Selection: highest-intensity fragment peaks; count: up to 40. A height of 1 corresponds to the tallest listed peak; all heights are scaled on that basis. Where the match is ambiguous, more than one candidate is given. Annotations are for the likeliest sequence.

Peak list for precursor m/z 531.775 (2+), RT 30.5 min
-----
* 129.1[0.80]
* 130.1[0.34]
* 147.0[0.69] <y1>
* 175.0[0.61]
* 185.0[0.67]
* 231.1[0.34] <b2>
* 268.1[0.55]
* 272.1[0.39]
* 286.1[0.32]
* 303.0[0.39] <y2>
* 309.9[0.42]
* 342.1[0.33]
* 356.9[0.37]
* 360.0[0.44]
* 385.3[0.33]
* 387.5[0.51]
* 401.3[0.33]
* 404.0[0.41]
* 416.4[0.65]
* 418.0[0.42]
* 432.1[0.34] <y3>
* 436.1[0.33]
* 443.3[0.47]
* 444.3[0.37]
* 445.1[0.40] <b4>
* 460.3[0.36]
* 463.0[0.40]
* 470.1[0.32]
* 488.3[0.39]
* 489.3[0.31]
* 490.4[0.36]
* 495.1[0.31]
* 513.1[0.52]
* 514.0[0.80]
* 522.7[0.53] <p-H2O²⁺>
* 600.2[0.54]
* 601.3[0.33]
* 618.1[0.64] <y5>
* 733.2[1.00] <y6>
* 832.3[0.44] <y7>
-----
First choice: ETVDSVERK
Est. probability: 0.98
Other possibilities: n/a
Modified residues: none; Molecular formula: C43H75N13O18; Share of listed intensity explained: 26%; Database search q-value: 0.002; Source protein: Laminin subunit beta-1 (LAMB1, P07942); Taxon: Homo sapiens; Observed mass: 1061.535 Da

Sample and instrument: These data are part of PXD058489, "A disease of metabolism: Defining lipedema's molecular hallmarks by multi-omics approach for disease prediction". Sample: Homo sapiens. Proteolysis: trypsin. The mass spectrometer used for acquisition was Orbitrap Fusion Lumos. Fragment masses are of low resolution, good to about 0.5 m/z.